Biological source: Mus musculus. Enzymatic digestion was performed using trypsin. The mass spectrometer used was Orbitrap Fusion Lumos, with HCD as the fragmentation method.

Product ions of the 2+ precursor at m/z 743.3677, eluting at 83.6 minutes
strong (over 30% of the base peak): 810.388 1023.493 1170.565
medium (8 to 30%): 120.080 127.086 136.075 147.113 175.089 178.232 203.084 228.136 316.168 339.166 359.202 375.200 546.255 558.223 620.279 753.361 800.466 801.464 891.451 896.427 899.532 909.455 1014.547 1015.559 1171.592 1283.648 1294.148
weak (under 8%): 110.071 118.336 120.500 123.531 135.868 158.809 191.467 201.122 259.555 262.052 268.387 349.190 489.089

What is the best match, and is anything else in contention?
* AMLFNVGFQEAMK (confidence 99%)

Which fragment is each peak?
810.39 is y(7); 1023.49 is y(9); 1170.57 is y(10); 203.08 is b(2); 175.09 is a(2); 120.08 is imm F; 909.46 is y(8); 316.17 is b(3); 753.36 is y(6); 1283.65 is y(11); 375.20 is LFN internal; 147.11 is y(1); 891.45 is y(8)-H2O; 349.19 is y(3)

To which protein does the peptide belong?
Beta-1,4-galactosyltransferase 5 (B4galt5, Q9JMK0), residues 211 to 223.

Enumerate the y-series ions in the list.
y1, y3, y6, y7, y8, y9, y10 and y11.

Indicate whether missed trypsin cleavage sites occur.
Count: 0.

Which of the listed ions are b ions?
b2 and b3.